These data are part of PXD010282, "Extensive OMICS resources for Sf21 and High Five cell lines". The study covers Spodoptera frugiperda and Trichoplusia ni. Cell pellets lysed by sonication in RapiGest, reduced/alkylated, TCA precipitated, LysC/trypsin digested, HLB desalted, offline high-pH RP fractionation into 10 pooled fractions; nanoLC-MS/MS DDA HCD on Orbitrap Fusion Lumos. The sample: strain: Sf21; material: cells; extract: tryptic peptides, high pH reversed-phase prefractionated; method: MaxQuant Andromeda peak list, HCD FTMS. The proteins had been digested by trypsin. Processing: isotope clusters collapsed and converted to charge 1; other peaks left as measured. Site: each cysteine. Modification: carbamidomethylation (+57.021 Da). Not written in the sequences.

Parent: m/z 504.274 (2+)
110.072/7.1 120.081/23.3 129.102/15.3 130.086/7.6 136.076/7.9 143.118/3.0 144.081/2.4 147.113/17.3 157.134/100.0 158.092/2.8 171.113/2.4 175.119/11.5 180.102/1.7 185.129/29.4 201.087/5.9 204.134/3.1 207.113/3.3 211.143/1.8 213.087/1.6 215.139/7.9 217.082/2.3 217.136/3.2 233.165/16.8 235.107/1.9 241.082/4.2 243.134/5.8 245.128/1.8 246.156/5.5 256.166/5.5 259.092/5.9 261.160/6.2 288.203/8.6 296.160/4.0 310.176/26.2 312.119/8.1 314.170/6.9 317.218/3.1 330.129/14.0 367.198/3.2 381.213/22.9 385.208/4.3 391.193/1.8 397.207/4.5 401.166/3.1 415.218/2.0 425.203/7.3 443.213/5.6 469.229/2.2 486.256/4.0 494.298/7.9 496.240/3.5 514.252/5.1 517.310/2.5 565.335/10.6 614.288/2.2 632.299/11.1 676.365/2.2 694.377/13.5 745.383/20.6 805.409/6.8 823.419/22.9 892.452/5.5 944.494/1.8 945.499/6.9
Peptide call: ALEEALAYK
Confidence in the match: 0.99
Close rivals: none in contention
Formula: C46H74N10O15 | Monoisotopic mass: 1006.5335 Da | Share of listed intensity explained: 70% | Measured neutral mass: 1006.533 Da
Peak labels: y1-H2O (129.102), y1-NH3 (130.086), Y immonium (136.076), y1 (147.113), a2 (157.134), b2 (185.129), internal EA (201.087), internal AY-CO (207.113), internal LE-CO (215.139), internal AY (235.107), internal EE-H2O (241.082), internal LE (243.134), internal ALA (256.166), internal EE (259.092), b3-H2O (296.160), y2 (310.176), internal EEA-H2O (312.119), b3 (314.170), internal EEA (330.129), y3 (381.213), internal EALA (385.208), a4 (415.218), b4-H2O (425.203), b4 (443.213), a5 (486.256), y4 (494.298), b5-H2O (496.240), b5 (514.252), y5 (565.335), y6-H2O (676.365), y6 (694.377), y7-H2O (805.409), y7 (823.419)